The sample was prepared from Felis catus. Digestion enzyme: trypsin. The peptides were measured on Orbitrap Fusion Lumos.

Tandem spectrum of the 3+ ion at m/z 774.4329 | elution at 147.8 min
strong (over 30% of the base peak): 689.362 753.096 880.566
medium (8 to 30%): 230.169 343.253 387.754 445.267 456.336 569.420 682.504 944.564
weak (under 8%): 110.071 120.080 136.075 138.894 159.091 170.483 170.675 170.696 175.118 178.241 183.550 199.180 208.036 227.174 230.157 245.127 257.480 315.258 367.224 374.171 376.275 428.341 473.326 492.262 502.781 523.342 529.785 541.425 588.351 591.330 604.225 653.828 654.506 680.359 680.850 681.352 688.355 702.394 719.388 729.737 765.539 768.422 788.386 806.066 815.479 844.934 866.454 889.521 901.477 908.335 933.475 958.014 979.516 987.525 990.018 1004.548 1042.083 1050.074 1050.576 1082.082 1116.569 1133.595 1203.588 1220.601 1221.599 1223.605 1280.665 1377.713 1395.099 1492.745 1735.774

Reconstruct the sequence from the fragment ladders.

Precursor at m/z 774.4329 and 3+, hence neutral mass 2320.277 Da.

Reading from the C-terminal end, the y series starts at water plus a proton (19.018):
y1 175.118: +156.100 = R
y 889.521: +714.403 = residues left unassigned
y 1004.548: +115.027 = D
y 1133.595: +129.047 = E
y 1280.665: +147.070 = F
y 1377.713: +97.048 = P
y 1492.745: +115.032 = D
The gap from the last y ion to the whole peptide (MH+) is 828.54, which corresponds to residues left unassigned

Take a proton (1.007) as the start and read the b series from the N-terminus:
b1 343.253: +342.246 = L/I with the terminal +229.16
b2 456.336: +113.083 = L/I
b3 569.420: +113.084 = L/I
b4 682.504: +113.084 = L/I
b6 944.564: +262.060 = perhaps D + M(+15.99) (order unknown)

Given the precursor mass, the b ion at 682.504 and the y ion at 1492.745 break bonds that are 147.04 apart: M(+15.99)

Putting the steps together: [TMT6plex]-LLLLM[Oxidation]DPFED[gap 714.403]R. This is not a full sequence. L is written for L/I.

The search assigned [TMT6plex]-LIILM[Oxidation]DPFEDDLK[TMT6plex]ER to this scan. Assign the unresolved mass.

714.403 Da is DLK[TMT6plex]E, whose residues add up to 714.411.
Whole peptide: calculated 2320.275 Da, measured 2320.277.

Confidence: very strong
Labelled peaks: 120.080 imm(F), 175.118 y1, 199.180 II-CO internal, 227.174 II internal, 230.169 cleaved tag, 245.127 PF internal, 315.258 a1, 343.253 b1, 374.171 PFE internal, 387.754 y4++, 428.341 a2, 445.267 y5++, 456.336 b2, 502.781 y6++, 541.425 a3, 569.420 b3, 604.225 PFEDD internal, 654.506 a4, 680.359 y9-H2O++, 680.850 y9-NH3++, 681.352 y9-NH3++ isotope, 682.504 b4, 689.362 y9++, 753.096 prec-CH4SO+++, 765.539 b5-CH4SO, 768.422 prec-H2O+++, 880.566 b6-CH4SO, 889.521 y5, 901.477 y13-CH4SO++, 933.475 y13++, 944.564 b6, 958.014 y14-CH4SO++, 987.525 y6-NH3, 990.018 y14++, 1004.548 y6, 1116.569 y7-NH3, 1133.595 y7, 1280.665 y8, 1377.713 y9, 1492.745 y10